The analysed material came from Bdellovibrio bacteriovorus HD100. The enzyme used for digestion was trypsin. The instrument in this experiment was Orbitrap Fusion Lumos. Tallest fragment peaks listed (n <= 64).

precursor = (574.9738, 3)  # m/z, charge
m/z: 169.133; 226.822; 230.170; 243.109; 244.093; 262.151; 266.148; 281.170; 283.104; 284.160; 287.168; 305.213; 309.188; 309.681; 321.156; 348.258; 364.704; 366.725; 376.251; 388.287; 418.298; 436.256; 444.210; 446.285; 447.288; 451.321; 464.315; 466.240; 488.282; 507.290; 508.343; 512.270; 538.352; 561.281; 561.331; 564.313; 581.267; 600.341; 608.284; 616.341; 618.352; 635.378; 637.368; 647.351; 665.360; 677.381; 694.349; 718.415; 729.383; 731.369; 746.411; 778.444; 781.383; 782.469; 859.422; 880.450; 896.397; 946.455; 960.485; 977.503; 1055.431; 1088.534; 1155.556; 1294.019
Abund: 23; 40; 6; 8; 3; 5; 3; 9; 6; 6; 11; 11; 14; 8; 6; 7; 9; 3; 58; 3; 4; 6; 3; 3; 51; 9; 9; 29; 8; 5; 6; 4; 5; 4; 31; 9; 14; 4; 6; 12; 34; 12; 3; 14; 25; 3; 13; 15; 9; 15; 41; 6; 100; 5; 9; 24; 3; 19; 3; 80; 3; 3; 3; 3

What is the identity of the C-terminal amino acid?
The residue is arginine (R).

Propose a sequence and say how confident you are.
[TMTpro]-AANGQPVSLDQYR - 0.99

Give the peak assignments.
y3 (466.240) | y4 (581.267) | y5 (694.349) | y6 (781.383) | y7 (880.450) | y8 (977.503) | b1 (376.251) | b2 (447.288) | b3 (561.331) | b4 (618.352) | b5 (746.411) | y2-17 (321.156) | y8-17 (960.485) | y9-17 (1088.534) | b4-18 (600.341) | b5-17 (729.383) | a1 (348.258) | a5 (718.415) | internal ANG (243.109) | internal DQ (244.093) | internal PVS-18 (266.148) | internal PVS (284.160) | internal SLDQ (444.210) | internal PVSLD (512.270) | cleaved tag (305.213)

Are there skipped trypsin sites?
The peptide contains none.

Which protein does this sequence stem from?
Glutathione peroxidase (B9G79_15750, A0A1Z3NBU9), residues 12 to 24.